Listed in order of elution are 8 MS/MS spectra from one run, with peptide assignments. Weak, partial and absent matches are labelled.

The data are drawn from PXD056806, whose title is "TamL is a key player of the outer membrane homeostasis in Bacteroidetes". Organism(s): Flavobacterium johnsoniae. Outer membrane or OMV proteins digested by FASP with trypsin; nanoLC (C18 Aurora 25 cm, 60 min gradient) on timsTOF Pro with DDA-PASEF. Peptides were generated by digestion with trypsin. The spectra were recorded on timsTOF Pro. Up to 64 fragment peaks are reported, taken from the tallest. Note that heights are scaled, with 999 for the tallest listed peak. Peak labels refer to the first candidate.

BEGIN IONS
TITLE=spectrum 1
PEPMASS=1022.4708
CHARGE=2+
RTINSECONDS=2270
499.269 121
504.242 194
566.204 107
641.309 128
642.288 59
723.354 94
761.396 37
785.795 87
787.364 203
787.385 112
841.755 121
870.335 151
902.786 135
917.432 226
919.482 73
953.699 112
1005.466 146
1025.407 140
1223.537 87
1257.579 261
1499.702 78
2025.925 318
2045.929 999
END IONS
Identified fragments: y(4) at 504.242, y(8) at 917.432, y(11) +PQD at 1257.579, b(7) at 787.364, b(6)-H2O at 641.309, b(6)-NH3 at 642.288
Rank 1: GSWTLNQPQDPSQTDQNK
Confidence in the match: 60%

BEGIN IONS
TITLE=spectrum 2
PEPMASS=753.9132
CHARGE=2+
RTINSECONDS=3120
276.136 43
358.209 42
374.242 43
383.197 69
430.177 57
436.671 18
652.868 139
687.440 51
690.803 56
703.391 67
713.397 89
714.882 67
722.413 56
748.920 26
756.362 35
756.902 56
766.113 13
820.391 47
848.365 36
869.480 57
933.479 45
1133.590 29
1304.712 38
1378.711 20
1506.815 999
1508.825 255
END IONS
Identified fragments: y(3) +NLK at 374.242, y(6) +ISL at 687.440, y(12) at 1304.712, y(12)++ at 652.868, y(13)++ +T at 703.391, b(8) at 820.391, b(9) +I at 933.479, b(11) +SL at 1133.590, b(9)-CH4SO at 869.480, p at 1506.815
Rank 1: TTGM[+15.9949]KGDIISLNLK
Confidence in the match: 90%
Monoisotopic mass: 1505.8123 Da
Error: -0.3 ppm
Intensity explained: 62%
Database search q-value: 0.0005

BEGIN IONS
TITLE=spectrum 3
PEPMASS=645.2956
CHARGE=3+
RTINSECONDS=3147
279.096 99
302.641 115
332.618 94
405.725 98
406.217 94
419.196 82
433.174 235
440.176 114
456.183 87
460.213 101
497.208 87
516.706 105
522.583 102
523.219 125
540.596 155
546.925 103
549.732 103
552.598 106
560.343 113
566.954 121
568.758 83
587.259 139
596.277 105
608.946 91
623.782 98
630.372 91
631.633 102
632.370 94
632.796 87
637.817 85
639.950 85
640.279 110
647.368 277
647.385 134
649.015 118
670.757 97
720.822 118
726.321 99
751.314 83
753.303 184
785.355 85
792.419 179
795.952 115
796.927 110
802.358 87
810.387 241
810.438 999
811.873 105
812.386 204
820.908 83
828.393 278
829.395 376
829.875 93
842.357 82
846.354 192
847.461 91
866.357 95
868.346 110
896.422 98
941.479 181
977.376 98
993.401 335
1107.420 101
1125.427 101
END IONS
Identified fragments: y(5) at 560.343, y(6) +S at 647.368, y(7) +Y at 810.438, y(7)++ at 405.725, y(8) +M at 941.479, y(14)++ at 828.393, y(14)+++ at 552.598, b(2) +YD at 279.096, b(4) +PF at 523.219, b(6) +NN at 751.314, b(8) +NQ at 993.401, y(7)-H2O at 792.419, b(9)-NH3 at 1107.420, internal PFNNN at 587.259
Rank 1: YDPFNNNQMYSVNSIK
Confidence in the match: 90%
Monoisotopic mass: 1932.8676 Da
Error: -1.4 ppm
Intensity explained: 35%
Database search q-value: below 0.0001

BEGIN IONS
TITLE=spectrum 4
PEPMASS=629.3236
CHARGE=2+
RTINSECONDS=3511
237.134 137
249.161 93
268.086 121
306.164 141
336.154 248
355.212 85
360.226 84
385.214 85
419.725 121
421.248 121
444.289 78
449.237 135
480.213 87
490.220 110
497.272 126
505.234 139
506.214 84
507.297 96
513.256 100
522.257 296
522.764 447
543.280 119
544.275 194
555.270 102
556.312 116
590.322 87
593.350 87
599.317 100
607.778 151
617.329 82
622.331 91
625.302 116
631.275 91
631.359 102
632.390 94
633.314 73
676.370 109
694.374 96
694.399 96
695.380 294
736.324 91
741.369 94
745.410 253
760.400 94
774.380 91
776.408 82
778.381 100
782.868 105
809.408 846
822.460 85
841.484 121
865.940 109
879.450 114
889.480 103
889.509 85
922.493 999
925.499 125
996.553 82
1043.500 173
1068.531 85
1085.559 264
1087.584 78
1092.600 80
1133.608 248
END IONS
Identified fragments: y(6) at 694.374, y(7) +D at 809.408, y(8) +I at 922.493, y(9) +Y at 1085.559, y(9)++ at 543.280, b(3) +TAY at 336.154, b(4) +I at 449.237, y(6)-H2O at 676.370, y(7)-CH4SO at 745.410, y(9)-NH3 at 1068.531
Rank 1: TAYIDTSVLM[+15.9949]K
Confidence in the match: 90%
Monoisotopic mass: 1256.6322 Da
Error: +0.3 ppm
Intensity explained: 33%
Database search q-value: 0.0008

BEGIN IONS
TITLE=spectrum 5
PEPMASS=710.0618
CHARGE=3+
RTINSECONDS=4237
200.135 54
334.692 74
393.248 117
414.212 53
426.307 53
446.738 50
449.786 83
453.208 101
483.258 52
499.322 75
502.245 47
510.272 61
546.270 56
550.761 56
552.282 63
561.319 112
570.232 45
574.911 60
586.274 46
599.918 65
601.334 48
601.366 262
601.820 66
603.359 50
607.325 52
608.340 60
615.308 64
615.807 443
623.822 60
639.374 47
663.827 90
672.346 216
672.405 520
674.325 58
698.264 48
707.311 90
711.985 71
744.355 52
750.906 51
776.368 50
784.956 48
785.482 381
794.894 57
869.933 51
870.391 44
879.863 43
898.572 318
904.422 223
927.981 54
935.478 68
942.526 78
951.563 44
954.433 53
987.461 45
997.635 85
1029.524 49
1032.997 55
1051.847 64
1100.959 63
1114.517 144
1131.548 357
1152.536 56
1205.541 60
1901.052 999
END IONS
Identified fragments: y(5) at 601.366, y(6) +A at 672.405, y(7) +L at 785.482, y(7)++ at 393.248, y(8) +L at 898.572, y(8)++ at 449.786, y(9) +V at 997.635, y(9)++ at 499.322, y(17) at 1901.052, b(5) at 561.319, b(10) at 1131.548, b(11)++ +V at 615.807, b(12)++ +L at 672.346, y(17)-NH3++ at 942.526, b(10)-NH3 at 1114.517, b(12)-NH3++ at 663.827, a(2) at 200.135, internal PVHPD at 546.270
Rank 1: NLPVHPDTQEVLLANQVLK
Confidence in the match: 90%
Monoisotopic mass: 2127.1688 Da
Error: -2.5 ppm
Intensity explained: 61%
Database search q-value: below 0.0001

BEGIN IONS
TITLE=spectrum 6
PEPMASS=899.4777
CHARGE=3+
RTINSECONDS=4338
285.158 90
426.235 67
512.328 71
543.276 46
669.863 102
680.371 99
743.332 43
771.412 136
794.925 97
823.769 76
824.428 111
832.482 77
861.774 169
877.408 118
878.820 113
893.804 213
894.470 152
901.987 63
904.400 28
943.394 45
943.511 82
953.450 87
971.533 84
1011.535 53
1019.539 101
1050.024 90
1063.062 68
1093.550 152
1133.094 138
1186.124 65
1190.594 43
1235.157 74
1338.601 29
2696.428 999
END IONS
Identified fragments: y(9) at 1011.535, y(12)++ +EVV at 669.863, y(23)++ at 1235.157, y(23)+++ at 823.769, p-NH3+++ at 893.804, p at 2696.428
Rank 1: INVALSESTSKLDEVVVM[+15.9949]GFASQKK
Confidence in the match: 60%

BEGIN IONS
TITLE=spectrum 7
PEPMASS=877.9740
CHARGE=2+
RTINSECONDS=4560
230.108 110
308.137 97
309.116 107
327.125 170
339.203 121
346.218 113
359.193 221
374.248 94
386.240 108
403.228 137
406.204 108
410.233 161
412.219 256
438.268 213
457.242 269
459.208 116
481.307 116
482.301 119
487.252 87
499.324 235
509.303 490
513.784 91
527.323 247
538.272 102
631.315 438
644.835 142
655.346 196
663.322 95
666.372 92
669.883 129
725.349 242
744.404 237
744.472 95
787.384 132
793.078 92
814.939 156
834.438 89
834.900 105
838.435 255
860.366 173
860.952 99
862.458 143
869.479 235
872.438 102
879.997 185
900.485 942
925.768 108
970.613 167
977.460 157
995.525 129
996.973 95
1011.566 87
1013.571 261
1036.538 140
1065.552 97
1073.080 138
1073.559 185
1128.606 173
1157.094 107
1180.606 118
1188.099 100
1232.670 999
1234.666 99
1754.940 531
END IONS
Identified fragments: y(3) +DLR at 403.228, y(5) +NN at 631.315, y(6) +L at 744.404, y(8) +GV at 900.485, y(9) +L at 1013.571, y(10) +D at 1128.606, b(4) at 457.242, b(10) at 1011.566, b(3)-NH3 at 327.125, b(7)-NH3 at 725.349, b(8)-NH3 at 838.435, p at 1754.940
Rank 1: QTNLGLDLGVLNNDLR
Confidence in the match: 90%
Monoisotopic mass: 1753.9323 Da
Error: +0.7 ppm
Intensity explained: 31%
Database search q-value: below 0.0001

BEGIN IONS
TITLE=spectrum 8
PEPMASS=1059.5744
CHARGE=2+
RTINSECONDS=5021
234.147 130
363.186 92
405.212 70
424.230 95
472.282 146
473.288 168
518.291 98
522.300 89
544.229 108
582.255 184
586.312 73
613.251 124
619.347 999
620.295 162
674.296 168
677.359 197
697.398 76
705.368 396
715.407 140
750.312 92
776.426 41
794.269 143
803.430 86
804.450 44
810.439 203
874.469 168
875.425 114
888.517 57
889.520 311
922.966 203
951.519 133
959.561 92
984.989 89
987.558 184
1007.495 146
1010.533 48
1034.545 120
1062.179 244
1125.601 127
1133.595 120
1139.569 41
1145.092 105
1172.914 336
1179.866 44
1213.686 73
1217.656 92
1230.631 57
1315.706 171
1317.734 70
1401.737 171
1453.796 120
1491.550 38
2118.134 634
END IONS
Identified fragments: y(4) at 522.300, y(5) +P at 619.347, y(8) +LGV at 888.517, y(9) +A at 959.561, y(13) at 1315.706, b(8) at 803.430, b(9) +A at 874.469, b(10) +I at 987.558, b(13) +GDA at 1230.631, y(3)-H2O at 405.212, y(15)-H2O at 1453.796
Rank 1: IESGLFGVAIGDALGVPVEFK
Confidence in the match: 90%
Monoisotopic mass: 2117.1409 Da
Error: -3.1 ppm
Intensity explained: 25%
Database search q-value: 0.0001